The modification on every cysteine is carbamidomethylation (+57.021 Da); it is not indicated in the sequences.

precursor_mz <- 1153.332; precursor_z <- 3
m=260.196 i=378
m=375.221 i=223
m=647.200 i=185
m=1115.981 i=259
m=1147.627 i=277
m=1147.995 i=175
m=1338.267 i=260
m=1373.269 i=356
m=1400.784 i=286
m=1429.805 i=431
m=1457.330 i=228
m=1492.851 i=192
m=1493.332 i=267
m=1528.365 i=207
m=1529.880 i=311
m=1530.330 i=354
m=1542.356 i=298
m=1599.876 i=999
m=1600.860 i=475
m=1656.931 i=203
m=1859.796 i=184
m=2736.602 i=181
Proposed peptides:
1. LGTQSLLAWLVASERPLRIPEVEQLLAVDLK - fairly high, 90%
Modified residues: none | Formula: C158H265N41O45 | Theoretical neutral mass: 3456.9708 Da | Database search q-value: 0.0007 | Source protein: Nephrocystin 3-like N-terminal domain-containing protein (ASPBRDRAFT_162737, A0A1L9U5M6) | Position in protein: 540-570 | Species: Aspergillus brasiliensis
Assigned peaks: 1599.876 = b29^2 | 1429.805 = y25^2 | 260.196 = y2 | 1373.269 = y24^2 | 1529.880 = y27^2 | 1542.356 = b28^2 | 1400.784 = b25^2 | 1147.627 = precursor-NH3^3 | 1457.330 = b26^2 | 375.221 = y3 | 1492.851 = b27^2

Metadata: The sample originates from Aspergillus brasiliensis CBS 101740. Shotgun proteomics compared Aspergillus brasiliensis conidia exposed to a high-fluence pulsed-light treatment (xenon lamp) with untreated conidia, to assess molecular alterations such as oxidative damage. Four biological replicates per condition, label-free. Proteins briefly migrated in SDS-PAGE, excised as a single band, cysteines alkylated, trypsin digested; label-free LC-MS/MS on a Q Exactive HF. Recorded for this sample: strain: CBS 101740; material: conidia; treatment: pulsed light; dose: 1.24 J/cm2. Protein cleavage by trypsin. What were the spectra measured on? Q Exactive HF.